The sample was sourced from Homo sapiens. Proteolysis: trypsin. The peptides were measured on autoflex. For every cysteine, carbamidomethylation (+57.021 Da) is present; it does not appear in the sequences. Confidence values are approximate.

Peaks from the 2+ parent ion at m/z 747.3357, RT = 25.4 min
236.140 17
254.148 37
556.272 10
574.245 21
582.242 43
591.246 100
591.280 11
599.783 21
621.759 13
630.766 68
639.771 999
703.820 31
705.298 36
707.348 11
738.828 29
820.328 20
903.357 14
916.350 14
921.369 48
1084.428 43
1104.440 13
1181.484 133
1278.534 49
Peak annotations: {"b5-NH3+": 556.27, "int. PPYTD": 574.25, "y9-H2O++": 582.24, "y9++": 591.25, "y10-H2O++": 630.77, "y10++": 639.77, "y11++": 703.82, "y5+": 705.30, "p-NH3++": 738.83, "y6+": 820.33, "y7-H2O+": 903.36, "y7+": 921.37, "y8+": 1084.43, "y9+": 1181.48, "y10+": 1278.53}
Rank 1: SKPPYTDY[Phospho]VSTR [98%]
Share of listed intensity explained: 92%
Protein match: Serine/threonine-protein kinase ICK (CILK1, Q9UPZ9)
Position in protein: 152-163
Organism: Homo sapiens
Measured neutral mass: 1492.657 Da